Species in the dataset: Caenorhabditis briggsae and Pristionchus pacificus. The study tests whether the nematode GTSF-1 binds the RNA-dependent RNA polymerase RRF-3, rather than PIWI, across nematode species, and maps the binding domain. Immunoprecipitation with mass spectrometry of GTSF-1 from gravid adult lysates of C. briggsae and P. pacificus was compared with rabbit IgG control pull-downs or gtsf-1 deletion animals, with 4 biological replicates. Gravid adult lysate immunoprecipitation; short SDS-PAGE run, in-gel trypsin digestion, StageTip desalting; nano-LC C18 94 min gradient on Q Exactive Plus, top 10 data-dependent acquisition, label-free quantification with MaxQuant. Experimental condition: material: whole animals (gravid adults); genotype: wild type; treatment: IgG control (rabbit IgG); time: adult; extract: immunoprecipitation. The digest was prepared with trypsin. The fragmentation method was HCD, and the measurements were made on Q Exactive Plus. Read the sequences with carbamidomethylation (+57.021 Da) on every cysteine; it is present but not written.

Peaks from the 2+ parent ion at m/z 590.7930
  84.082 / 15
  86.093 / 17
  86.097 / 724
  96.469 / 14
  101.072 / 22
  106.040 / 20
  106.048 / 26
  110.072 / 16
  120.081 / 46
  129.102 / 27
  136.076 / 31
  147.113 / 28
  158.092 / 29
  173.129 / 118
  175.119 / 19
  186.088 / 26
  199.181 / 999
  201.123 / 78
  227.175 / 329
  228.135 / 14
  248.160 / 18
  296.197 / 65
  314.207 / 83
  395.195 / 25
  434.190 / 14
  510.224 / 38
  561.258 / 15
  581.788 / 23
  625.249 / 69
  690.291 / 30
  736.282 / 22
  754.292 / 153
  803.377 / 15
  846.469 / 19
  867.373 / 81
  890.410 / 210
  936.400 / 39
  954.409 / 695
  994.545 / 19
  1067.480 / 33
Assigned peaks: y1 +K at 147.11; y2 +T at 248.16; y3 +M[Oxidation] at 395.20; y4 +D at 510.22; y5 +D at 625.25; y6 +E at 754.29; y7 +L at 867.37; y7++ at 434.19; y8 +S at 954.41; b2 +LI at 227.18; b3 +S at 314.21; y1-H2O at 129.10; y6-CH4SO at 690.29; y6-H2O at 736.28; y7-CH4SO at 803.38; y8-CH4SO at 890.41; y8-H2O at 936.40; b3-H2O at 296.20; a2 at 199.18; parent-H2O++ at 581.79; int. IS-CO at 173.13; int. IS at 201.12; Imm-K-NH3 at 84.08; Imm-L/I at 86.10
Best candidate: LISLEDDM[Oxidation]TK 0.99
Theoretical neutral mass: 1179.5693 Da
Share of listed intensity explained: 91%
Bonds covered: 8 of 9